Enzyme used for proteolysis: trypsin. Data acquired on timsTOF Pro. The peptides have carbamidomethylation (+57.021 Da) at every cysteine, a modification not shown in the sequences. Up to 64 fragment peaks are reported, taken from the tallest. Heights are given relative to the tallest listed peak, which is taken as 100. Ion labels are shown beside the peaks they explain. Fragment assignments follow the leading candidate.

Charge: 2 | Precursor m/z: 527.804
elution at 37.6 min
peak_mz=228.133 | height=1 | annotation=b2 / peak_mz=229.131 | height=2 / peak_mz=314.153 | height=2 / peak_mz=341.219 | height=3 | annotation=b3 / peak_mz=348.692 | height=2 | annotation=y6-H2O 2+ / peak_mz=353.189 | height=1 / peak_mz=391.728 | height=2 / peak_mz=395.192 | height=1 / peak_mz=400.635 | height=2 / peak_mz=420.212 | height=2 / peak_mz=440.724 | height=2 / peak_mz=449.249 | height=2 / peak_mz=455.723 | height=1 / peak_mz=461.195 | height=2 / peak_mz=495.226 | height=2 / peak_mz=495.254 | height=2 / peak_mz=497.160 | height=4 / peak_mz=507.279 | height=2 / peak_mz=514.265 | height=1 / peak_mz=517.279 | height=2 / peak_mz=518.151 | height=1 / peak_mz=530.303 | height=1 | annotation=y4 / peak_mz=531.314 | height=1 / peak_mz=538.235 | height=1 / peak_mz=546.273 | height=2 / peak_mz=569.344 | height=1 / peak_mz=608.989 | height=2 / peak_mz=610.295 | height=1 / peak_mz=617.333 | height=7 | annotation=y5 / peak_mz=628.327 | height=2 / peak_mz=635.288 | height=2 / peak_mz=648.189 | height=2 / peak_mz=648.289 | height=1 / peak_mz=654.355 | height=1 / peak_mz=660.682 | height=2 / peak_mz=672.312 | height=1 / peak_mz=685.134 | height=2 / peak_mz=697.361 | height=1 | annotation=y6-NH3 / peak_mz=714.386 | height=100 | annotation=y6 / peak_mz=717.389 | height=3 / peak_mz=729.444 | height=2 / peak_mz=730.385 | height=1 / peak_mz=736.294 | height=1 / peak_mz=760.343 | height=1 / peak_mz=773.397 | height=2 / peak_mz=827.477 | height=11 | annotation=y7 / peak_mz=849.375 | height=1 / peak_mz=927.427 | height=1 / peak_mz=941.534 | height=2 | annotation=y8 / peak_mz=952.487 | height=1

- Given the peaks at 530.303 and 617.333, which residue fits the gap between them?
  Measured gap 87.030 versus residue mass 87.032: a match to serine (S).

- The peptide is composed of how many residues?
  The peptide has 9 residues.

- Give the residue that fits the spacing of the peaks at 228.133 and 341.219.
  The distance between the peaks is 113.086, which fits the residue mass of leucine or isoleucine (L/I), 113.084.

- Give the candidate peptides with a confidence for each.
  LNIPSQNIR
How sure: 99%

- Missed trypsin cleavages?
  There are none.

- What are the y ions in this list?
  y4, y5, y6, y7 and y8.